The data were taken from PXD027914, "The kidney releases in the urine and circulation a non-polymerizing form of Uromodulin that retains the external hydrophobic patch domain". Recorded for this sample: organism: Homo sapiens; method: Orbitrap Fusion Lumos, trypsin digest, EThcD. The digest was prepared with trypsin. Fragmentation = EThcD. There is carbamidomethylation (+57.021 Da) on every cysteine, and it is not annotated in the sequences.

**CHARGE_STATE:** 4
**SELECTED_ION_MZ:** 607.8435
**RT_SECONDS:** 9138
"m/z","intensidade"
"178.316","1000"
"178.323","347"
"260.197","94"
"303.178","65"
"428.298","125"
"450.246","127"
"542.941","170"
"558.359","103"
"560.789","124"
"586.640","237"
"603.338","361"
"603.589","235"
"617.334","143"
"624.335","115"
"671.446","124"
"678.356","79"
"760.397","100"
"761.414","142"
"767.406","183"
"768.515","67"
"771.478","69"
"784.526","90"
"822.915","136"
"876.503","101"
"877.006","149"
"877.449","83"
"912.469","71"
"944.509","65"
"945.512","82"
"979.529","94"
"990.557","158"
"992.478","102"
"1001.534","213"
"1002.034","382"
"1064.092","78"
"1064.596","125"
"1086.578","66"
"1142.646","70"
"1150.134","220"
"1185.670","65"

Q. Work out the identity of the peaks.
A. 260.197 y2 | 558.359 y5 | 671.446 y6 | 784.526 y7 | 428.298 z4 | 768.515 z7 | 876.503 z16²⁺ | 990.557 z18²⁺ | 1064.092 z19²⁺ | 822.915 b14²⁺ | 586.640 b15³⁺ | 624.335 b16³⁺ | 761.414 b20³⁺ | 303.178 c2 | 450.246 c3 | 678.356 c5 | 877.449 c7 | 992.478 c8 | 560.789 c9²⁺ | 617.334 c10²⁺ | 944.509 c16²⁺ | 1001.534 c17²⁺ | 603.338 parent-H2O⁴⁺ | 603.589 parent-NH3⁴⁺ | 877.006 z16²⁺ M+1 | 1002.034 c17²⁺ M+1 | 1064.596 z19²⁺ M+1

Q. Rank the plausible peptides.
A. ERFDIQADKLTPTELLNALLK (prob. 98%)